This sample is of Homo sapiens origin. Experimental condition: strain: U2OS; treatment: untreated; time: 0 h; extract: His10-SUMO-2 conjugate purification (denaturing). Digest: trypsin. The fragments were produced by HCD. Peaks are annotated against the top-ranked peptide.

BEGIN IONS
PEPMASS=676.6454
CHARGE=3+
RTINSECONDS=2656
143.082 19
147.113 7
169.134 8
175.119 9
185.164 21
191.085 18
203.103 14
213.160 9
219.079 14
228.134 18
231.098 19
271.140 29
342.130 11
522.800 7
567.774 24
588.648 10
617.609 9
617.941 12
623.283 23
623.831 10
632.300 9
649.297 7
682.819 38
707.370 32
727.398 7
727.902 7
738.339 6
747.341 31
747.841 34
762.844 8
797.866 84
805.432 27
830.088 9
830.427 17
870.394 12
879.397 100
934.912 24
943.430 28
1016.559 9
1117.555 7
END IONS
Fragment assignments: 175.119 [y1 +R], 567.774 [y8++], 632.300 [y9++ +E], 682.819 [y10++ +T], 747.341 [y11++ +E], 797.866 [y12++ +T], 879.397 [y13++ +Y], 943.430 [y14++ +Q], 143.082 [b1 +[Carbamyl]-V], 271.140 [b2 +Q], 738.339 [y11-H2O++], 870.394 [y13-H2O++], 934.912 [y14-NH3++], 203.103 [internal TE-CO], 231.098 [internal TE], 747.841 [y11++ isotope]
Rank 1: [Carbamyl]-VQYTETEPYHNYRER [high]
PTMs: carbamylation on the N-terminus
Precursor mass error: +0.5 ppm
Matched intensity: 61%
Bonds covered: 8 of 14
Protein match: Zinc finger CCCH domain-containing protein 18 (ZC3H18, Q86VM9)
Position in protein: 390-404
Residues whose order the peaks leave open: P8-E14